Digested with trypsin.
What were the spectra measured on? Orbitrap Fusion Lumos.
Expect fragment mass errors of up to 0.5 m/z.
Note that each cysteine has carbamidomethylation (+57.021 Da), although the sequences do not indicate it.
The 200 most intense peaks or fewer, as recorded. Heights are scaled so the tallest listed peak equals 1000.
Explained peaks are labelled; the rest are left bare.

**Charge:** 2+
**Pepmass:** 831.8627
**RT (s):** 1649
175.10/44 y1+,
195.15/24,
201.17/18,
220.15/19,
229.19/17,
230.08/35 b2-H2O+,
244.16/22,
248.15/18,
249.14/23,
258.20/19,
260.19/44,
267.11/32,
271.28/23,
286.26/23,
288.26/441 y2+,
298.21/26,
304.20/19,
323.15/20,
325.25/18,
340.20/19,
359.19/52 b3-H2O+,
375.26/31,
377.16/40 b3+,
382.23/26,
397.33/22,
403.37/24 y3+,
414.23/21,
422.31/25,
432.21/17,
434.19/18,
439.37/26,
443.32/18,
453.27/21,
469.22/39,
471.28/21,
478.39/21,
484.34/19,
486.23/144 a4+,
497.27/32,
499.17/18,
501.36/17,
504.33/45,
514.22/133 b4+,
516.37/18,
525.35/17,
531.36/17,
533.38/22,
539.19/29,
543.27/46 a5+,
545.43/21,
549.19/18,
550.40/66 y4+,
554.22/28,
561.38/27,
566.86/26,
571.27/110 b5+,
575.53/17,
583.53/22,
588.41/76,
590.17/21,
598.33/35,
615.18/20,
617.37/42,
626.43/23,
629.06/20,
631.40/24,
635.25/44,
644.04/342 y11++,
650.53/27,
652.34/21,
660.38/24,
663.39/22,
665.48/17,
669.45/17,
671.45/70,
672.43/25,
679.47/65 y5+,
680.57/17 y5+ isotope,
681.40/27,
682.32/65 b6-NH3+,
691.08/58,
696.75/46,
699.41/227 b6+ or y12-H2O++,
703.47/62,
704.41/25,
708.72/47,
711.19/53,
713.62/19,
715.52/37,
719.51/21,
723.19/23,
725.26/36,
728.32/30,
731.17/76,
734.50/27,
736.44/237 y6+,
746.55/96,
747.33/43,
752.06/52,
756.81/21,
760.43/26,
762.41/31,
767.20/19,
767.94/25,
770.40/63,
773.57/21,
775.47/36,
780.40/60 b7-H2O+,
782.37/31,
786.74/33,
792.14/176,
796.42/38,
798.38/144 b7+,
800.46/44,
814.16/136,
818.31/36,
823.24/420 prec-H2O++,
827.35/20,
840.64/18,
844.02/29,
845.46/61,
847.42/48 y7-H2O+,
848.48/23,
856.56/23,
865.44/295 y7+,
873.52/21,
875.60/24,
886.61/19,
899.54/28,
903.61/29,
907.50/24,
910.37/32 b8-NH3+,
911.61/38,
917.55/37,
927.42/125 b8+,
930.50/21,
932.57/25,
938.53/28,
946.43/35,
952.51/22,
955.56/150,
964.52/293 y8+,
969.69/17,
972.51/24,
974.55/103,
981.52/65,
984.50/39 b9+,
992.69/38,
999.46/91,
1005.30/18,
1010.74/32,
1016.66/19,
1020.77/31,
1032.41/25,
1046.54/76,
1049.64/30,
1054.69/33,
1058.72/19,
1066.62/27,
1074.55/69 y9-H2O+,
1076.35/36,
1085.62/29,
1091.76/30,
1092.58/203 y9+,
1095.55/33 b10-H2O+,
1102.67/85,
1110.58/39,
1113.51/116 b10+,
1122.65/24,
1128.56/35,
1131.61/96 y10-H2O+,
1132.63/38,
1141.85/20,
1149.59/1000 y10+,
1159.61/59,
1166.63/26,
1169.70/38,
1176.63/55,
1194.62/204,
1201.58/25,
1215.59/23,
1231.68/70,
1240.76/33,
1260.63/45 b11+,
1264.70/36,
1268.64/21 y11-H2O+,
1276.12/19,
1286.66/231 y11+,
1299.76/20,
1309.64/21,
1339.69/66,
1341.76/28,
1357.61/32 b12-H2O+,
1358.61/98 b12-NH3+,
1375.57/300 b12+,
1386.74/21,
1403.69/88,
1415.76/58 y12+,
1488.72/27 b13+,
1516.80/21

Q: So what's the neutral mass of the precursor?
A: The value is 1661.711 Da, the product of (m/z − 1.00728) and 2.

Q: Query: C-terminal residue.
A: Arginine, written R.

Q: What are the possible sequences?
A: CSEHGQVEGEFDLR - high, 99%